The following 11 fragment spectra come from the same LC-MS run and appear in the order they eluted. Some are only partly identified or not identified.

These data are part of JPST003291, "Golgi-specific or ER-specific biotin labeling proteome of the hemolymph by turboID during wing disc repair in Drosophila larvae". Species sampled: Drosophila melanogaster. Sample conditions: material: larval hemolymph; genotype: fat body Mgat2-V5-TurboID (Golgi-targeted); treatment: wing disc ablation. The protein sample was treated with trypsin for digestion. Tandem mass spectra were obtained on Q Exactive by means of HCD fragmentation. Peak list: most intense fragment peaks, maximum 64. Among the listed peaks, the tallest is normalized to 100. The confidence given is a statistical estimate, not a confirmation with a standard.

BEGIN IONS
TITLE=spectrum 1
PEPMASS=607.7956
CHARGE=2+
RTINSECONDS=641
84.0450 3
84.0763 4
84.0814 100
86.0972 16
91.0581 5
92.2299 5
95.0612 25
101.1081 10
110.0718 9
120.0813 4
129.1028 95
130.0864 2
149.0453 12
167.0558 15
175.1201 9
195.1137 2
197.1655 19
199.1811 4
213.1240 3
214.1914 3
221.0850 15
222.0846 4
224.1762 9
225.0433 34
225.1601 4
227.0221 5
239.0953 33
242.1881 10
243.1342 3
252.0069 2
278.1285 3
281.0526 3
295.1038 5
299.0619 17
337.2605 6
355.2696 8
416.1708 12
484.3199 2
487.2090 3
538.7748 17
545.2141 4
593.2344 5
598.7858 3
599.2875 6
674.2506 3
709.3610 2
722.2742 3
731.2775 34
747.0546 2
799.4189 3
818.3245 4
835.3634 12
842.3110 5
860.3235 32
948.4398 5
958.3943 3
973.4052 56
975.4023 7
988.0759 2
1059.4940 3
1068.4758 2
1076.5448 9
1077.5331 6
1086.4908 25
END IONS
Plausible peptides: not identified

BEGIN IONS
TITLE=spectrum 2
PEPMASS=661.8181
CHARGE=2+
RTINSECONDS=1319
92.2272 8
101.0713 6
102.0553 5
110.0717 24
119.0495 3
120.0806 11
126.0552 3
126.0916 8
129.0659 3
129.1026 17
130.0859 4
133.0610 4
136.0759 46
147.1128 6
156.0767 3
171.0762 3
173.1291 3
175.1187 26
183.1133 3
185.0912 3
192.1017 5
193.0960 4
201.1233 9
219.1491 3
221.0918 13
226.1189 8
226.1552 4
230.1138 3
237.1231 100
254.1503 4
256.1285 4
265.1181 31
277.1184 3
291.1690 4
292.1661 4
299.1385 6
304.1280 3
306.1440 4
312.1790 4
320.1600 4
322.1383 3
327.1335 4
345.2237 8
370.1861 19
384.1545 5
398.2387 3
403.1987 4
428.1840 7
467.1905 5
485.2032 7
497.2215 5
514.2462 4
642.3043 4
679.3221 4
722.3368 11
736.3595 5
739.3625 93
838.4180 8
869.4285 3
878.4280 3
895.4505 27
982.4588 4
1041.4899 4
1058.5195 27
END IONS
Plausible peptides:
* TYYGVPQW(+15.99)HR | moderate, 75%
Explained peaks:
175.1187  y1
312.1790  y2
514.2462  y3
642.3043  y4
739.3625  y5
370.1861  y5^2
838.4180  y6
895.4505  y7
1058.5195  y8
265.1181  b2
428.1840  b3
485.2032  b4
497.2215  y3-17
722.3368  y5-17
878.4280  y7-17
1041.4899  y8-17
467.1905  b4-18
237.1231  a2
193.0960  int YG-28
221.0918  int YG
226.1189  int PQ
254.1503  int GVP
299.1385  int YY-28
320.1600  int YGV
327.1335  int YY
384.1545  int YYG
101.0713  Q immonium
110.0717  H immonium
136.0759  Y immonium

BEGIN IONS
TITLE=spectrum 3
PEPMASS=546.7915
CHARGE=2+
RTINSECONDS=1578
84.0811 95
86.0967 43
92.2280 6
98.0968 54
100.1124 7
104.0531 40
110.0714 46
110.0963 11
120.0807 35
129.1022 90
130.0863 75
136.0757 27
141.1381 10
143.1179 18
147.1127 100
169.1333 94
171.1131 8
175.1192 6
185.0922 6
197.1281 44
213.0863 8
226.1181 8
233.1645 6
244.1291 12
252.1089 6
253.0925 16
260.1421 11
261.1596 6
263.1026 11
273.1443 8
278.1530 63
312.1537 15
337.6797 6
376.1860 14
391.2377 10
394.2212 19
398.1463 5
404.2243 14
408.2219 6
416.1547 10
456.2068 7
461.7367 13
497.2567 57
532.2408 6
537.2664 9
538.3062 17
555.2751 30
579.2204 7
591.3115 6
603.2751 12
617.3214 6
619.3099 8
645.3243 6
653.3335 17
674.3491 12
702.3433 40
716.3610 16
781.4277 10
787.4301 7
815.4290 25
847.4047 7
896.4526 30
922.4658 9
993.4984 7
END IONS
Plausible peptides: unknown

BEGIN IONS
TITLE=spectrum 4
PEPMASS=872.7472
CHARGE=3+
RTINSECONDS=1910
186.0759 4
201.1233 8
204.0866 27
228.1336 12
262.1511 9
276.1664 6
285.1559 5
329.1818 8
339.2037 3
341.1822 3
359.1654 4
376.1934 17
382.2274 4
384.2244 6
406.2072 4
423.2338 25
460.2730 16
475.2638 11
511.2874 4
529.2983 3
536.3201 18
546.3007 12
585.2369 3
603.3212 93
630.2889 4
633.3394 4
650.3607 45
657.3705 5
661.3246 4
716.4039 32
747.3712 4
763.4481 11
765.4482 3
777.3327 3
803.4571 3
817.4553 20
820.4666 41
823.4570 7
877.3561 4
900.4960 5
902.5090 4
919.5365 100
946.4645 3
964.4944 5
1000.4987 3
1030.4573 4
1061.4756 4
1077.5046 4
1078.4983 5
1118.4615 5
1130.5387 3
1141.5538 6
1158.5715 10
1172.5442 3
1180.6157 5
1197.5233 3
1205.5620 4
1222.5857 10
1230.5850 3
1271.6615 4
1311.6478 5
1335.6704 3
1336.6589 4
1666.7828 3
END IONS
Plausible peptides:
* KC[+45.9877]SLTGKWTN[+0.9840]DLGSNM[+15.9949]TIGAVNSR | high, 85%
Explained peaks:
262.1511  y2
376.1934  y3
475.2638  y4
546.3007  y5
603.3212  y6
716.4039  y7
817.4553  y8
964.4944  y9
1222.5857  y12
1335.6704  y13
1666.7828  y16
359.1654  y3-17
900.4960  y9-64
1205.5620  y12-17
228.1336  int GAV
285.1559  int AVN

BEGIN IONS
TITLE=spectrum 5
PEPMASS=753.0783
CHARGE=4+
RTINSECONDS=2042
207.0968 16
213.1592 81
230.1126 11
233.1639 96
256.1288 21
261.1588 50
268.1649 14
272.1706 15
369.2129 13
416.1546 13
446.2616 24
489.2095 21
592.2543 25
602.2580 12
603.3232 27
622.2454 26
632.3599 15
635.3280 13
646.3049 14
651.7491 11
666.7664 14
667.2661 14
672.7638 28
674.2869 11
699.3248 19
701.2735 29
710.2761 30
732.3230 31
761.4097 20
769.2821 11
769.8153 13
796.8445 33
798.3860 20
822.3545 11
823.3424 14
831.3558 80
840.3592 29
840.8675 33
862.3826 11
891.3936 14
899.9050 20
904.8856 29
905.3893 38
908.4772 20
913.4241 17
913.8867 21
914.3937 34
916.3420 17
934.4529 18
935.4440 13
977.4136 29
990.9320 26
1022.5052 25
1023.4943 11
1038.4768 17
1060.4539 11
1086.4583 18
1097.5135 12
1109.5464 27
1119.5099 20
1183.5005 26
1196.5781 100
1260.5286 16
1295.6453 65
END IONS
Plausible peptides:
* FIVNEGHHYGHGDESFPGLFM(+15.99)HYDTS | very high, 99%
Mods: oxidation on M21; Elemental formula: C136H181N35O42S; Calculated monoisotopic mass: 3008.2824 Da; Matched intensity: 54%
Explained peaks:
207.0968  y2
622.2454  y5
769.2821  y6
916.3420  y7
1086.4583  y9
1183.5005  y10
592.2543  y10^2
831.3558  y14^2
261.1588  b2
603.3232  b5
934.4529  b8
1097.5135  b9
646.3049  b11^2
732.3230  b13^2
796.8445  b14^2
840.3592  b15^2
913.8867  b16^2
990.9320  b18^2
1119.5099  y10-64
904.8856  b16-18^2
905.3893  b16-17^2
1038.4768  b19-18^2
233.1639  a2
213.1592  int IV
268.1649  int PGL
416.1546  int HYD
699.3248  int PGLFM(+15.99)H
840.8675  b15^2+i
914.3937  b16^2+i

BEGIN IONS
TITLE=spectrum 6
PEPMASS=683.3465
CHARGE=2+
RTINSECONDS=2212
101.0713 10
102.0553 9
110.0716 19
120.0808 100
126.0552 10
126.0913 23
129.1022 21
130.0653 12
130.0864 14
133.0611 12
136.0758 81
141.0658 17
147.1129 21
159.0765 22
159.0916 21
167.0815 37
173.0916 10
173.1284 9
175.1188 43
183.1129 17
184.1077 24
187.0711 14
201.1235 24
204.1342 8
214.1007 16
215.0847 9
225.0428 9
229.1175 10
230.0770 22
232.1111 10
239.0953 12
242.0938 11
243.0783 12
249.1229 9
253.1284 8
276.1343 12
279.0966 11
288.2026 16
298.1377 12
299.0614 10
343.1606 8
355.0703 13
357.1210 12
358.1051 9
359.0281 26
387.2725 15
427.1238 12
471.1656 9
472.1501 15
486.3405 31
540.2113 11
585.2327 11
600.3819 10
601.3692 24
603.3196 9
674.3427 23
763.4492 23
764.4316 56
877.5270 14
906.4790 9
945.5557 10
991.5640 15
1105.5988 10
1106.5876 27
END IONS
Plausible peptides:
* QMDNIYN(+0.98)VVIR | very high, 98%
Mods: deamidation on N7; Elemental formula: C59H96N16O19S; Calculated monoisotopic mass: 1364.6758 Da; Matched intensity: 37%
Explained peaks:
175.1188  y1
288.2026  y2
387.2725  y3
486.3405  y4
601.3692  y5
764.4316  y6
991.5640  y8
1106.5876  y9
242.0938  b2-18
243.0783  b2-17
357.1210  b3-18
358.1051  b3-17
471.1656  b4-18
472.1501  b4-17
585.2327  b5-17
101.0713  a1
232.1111  a2
674.3427  precursor-18^2
343.1606  int DNI
136.0758  Y immonium

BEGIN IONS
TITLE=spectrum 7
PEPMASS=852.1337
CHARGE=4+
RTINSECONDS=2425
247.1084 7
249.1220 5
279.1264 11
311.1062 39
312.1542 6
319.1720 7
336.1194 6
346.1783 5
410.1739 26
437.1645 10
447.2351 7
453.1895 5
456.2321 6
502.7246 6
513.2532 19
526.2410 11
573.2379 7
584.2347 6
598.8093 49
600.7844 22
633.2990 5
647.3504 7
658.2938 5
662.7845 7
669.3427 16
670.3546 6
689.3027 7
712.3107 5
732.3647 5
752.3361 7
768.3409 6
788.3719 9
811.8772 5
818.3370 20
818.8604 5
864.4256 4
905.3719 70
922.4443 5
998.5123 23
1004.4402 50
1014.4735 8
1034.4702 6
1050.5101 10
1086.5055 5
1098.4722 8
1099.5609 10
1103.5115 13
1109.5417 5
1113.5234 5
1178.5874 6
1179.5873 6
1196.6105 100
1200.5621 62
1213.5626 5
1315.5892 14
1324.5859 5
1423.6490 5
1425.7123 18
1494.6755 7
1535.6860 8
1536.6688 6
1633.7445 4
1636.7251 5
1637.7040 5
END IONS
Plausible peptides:
* YM[+15.9949]VYPYHQPEVAQFTGYDPVVSC[+45.9877]GVGHGSR | high, 90%
Explained peaks:
319.1720  y3
456.2321  y4
513.2532  y5
669.3427  y7
818.3370  y8
905.3719  y9
453.1895  y9^2
1004.4402  y10
502.7246  y10^2
1103.5115  y11
1200.5621  y12
600.7844  y12^2
1315.5892  y13
658.2938  y13^2
1535.6860  y15
768.3409  y15^2
1636.7251  y16
818.8604  y16^2
311.1062  b2
410.1739  b3
573.2379  b4
1098.4722  b8
662.7845  b10^2
1423.6490  b11
1494.6755  b12
811.8772  b13^2
247.1084  b2-64
346.1783  b3-64
1034.4702  b8-64
249.1220  int FT
312.1542  int DPV
336.1194  int GYD
437.1645  int TGYD
526.2410  int PYHQ
752.3361  int PYHQPE

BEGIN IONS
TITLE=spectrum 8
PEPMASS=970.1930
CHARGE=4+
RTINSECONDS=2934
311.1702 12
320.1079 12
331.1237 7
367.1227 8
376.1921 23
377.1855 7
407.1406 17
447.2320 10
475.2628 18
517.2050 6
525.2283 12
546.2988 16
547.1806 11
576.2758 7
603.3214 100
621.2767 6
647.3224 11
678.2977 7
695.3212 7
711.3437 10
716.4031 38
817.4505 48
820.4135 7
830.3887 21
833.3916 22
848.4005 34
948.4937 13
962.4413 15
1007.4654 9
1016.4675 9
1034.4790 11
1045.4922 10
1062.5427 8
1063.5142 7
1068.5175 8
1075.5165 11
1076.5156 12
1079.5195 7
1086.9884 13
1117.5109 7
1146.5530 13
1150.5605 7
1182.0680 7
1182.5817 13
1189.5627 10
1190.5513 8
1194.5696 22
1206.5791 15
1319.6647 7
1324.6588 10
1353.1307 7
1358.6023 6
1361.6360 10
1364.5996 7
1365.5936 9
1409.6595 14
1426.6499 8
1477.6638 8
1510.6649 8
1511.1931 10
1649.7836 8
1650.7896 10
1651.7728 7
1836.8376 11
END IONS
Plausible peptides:
* DDMQGVVLPAHYEIHPW(+15.99)SYFDSQALEWAEHYK | low, 40%
Explained peaks:
447.2320  y3
576.2758  y4
647.3224  y5
833.3916  y6
962.4413  y7
1075.5165  y8
1146.5530  y9
1361.6360  y11
1086.9884  y17^2
1426.6499  y22^2
1510.6649  y24^2
1007.4654  y24^3
547.1806  b5
1651.7728  b28^2
1076.5156  y8+i

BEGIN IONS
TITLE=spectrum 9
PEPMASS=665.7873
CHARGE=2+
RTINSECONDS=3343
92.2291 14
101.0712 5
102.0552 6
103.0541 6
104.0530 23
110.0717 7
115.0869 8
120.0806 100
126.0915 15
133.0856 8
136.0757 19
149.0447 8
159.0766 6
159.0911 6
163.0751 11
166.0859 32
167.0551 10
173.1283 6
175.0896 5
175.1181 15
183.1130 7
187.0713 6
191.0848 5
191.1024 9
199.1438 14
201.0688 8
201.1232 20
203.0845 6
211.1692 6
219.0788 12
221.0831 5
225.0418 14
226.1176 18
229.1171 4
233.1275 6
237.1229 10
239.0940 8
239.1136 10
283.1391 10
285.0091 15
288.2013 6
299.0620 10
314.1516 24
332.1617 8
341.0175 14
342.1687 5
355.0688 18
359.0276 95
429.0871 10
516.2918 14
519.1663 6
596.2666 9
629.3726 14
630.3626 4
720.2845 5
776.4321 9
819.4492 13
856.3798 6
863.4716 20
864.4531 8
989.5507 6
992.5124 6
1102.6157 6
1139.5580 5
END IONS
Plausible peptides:
* MSILSC[+45.9877]GPQMAF | low, 60%
Explained peaks:
166.0859  y1
237.1229  y2
219.0788  b2
332.1617  b3
201.0688  b2-18
314.1516  b3-18
720.2845  b7-18
191.0848  a2
283.1391  int GPQ
101.0712  Q immonium
104.0530  M immonium
120.0806  F immonium

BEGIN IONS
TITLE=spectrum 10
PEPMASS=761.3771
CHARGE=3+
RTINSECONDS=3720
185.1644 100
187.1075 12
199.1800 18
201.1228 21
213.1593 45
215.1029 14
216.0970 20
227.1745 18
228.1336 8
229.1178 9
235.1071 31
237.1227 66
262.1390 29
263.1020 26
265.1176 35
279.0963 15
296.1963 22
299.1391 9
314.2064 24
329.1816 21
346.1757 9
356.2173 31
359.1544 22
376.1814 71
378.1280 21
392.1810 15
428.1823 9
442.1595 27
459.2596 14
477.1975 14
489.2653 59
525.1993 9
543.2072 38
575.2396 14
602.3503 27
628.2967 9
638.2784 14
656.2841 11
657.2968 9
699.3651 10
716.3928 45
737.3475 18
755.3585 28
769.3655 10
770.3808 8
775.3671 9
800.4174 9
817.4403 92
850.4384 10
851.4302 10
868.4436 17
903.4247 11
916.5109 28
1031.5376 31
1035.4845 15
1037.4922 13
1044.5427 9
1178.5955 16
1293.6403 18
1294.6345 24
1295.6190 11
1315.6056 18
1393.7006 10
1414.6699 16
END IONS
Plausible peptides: no peptide assigned

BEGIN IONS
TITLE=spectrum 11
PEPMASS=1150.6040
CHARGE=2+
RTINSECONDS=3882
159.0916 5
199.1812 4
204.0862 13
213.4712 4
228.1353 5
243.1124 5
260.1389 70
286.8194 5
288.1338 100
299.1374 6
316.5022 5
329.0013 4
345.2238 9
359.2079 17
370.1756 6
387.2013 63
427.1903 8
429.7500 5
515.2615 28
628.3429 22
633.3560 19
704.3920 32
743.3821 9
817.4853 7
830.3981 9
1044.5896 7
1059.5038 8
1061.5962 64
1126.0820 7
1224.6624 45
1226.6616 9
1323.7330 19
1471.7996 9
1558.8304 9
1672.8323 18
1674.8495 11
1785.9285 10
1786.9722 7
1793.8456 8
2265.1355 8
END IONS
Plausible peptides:
* (+26.02)-NFVQIDSFVYPFIAGTNTIK | high, 85%
Mods: an acetaldehyde adduct on the N-terminus; Calculated monoisotopic mass: 2299.1889 Da; Matched intensity: 79%
Explained peaks:
633.3560  y6
704.3920  y7
817.4853  y8
1061.5962  y10
1224.6624  y11
1323.7330  y12
1672.8323  y15
1785.9285  y16
288.1338  b2
387.2013  b3
515.2615  b4
628.3429  b5
743.3821  b6
830.3981  b7
370.1756  b3-17
1059.5038  b9-17
260.1389  a2
359.2079  a3
228.1353  int VQ